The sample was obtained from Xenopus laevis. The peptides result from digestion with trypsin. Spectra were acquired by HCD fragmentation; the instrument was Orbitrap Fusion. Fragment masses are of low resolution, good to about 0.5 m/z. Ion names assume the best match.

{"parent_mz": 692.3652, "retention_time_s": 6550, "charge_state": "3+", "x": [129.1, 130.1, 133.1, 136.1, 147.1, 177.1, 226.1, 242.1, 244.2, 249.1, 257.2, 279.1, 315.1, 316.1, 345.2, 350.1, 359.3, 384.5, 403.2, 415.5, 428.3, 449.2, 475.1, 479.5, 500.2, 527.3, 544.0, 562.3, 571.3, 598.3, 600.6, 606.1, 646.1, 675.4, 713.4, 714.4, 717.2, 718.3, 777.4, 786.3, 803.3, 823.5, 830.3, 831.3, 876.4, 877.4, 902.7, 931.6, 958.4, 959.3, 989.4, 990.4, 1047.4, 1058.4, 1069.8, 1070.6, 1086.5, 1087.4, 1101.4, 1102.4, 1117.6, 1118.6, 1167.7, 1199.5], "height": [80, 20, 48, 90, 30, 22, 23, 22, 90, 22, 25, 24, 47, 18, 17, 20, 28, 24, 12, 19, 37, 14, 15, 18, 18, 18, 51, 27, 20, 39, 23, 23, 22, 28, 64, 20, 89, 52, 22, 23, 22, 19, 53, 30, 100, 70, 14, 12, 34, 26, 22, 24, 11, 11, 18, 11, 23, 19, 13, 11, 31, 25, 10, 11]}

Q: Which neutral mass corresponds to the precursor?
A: Multiplying (m/z − 1.00728) by 3 gives a neutral mass of 2074.074 Da.

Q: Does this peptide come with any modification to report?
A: No reportable modification.

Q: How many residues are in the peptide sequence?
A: Its length is 19 residues.

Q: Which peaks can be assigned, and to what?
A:
147.1 y1+ +K
244.2 y2+ +P
315.1 y3+ +A
428.3 y4+ +I
527.3 y5+ +V
598.3 y6+ +A
713.4 y7+ +D
876.4 y8+ +Y
989.4 y9+ +L
1117.6 y10+ +Q
717.2 b7+
359.3 b7++
830.3 b8+ +L
958.4 b9+ +Q
1086.5 b10+ +Q
544.0 b10++
1199.5 b11+ +L
600.6 b11++
129.1 y1-H2O+
571.3 b6-H2O+
345.2 a4+
226.1 b3+ or y2-H2O+
136.1 imm. Y
714.4 y7+ 13C
718.3 b7+ 13C
831.3 b8+ 13C
877.4 y8+ 13C
959.3 b9+ 13C
1087.4 b10+ 13C
1118.6 y10+ 13C

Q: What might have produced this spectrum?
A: APGFSEQLQQLYDAVIAPK, probability 99%

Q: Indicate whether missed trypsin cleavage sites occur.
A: No, none.